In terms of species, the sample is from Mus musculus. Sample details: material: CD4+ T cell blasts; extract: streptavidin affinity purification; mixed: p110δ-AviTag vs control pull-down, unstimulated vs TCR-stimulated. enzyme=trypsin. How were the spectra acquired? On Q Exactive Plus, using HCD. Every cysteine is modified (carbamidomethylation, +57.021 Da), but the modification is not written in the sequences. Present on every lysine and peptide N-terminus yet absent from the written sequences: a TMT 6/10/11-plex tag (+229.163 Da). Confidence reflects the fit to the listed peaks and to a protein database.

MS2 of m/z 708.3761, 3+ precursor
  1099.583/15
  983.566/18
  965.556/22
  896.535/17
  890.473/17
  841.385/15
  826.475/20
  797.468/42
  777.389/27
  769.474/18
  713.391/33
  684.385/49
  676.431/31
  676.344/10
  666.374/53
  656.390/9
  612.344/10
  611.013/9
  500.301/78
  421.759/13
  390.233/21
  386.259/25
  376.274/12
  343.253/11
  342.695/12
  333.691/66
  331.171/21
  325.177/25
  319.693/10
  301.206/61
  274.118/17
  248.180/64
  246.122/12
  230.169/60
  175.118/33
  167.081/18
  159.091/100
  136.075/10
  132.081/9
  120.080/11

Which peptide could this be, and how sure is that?
1. GVNPSLVSWLTTM(+15.99)M(+15.99)GLR	very strong

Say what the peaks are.
175.12 (y1 +R), 841.39 (y7), 386.26 (b2 +GV), 500.30 (b3 +N), 684.39 (b5 +PS), 797.47 (b6 +L), 896.54 (b7 +V), 983.57 (b8 +S), 676.34 (y6-64), 777.39 (y7-64), 890.47 (y8-64), 666.37 (b5-18), 965.56 (b8-18), 656.39 (a5), 769.47 (a6), 246.12 (SW-28 internal), 274.12 (SW internal), 159.09 (imm(W)), 230.17 (cleaved tag)